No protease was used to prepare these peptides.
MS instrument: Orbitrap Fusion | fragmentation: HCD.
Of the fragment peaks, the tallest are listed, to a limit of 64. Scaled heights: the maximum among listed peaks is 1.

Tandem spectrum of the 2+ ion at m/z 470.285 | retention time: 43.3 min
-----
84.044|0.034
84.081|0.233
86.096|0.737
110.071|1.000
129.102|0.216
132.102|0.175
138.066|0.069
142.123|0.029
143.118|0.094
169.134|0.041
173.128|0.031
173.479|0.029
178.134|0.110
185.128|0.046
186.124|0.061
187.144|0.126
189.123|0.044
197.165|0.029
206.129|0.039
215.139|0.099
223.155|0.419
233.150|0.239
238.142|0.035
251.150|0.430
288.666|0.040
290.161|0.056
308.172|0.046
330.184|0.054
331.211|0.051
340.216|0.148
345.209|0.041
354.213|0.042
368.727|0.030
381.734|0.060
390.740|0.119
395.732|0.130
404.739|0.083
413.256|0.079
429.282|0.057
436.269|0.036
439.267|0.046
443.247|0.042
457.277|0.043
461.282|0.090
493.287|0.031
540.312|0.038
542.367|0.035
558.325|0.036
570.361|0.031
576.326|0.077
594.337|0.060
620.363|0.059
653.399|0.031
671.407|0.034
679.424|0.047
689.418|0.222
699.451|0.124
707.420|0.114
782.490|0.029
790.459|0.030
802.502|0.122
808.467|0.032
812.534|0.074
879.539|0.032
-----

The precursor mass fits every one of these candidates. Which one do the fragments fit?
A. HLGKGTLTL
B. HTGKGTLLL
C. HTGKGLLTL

A, peptide HLGKGTLTL. The b and y ion matches total 13 for A, 4 for B and 8 for C.

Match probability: 0.99
Ions assigned: {"84.081": "immonium K-NH3", "86.096": "immonium L/I", "110.071": "immonium H", "132.102": "y1", "186.124": "internal GK", "215.139": "y2-H2O", "223.155": "a2", "233.150": "y2", "238.142": "b5-H2O 2+", "251.150": "b2", "288.666": "b6-H2O 2+", "290.161": "b3-H2O", "308.172": "b3", "354.213": "b7 2+", "395.732": "b8-H2O 2+", "404.739": "b8 2+", "436.269": "b4", "461.282": "p-H2O 2+", "493.287": "b5", "576.326": "b6-H2O", "594.337": "b6", "671.407": "y7-H2O", "679.424": "a7", "689.418": "y7", "707.420": "b7", "790.459": "b8-H2O", "802.502": "y8", "808.467": "b8"}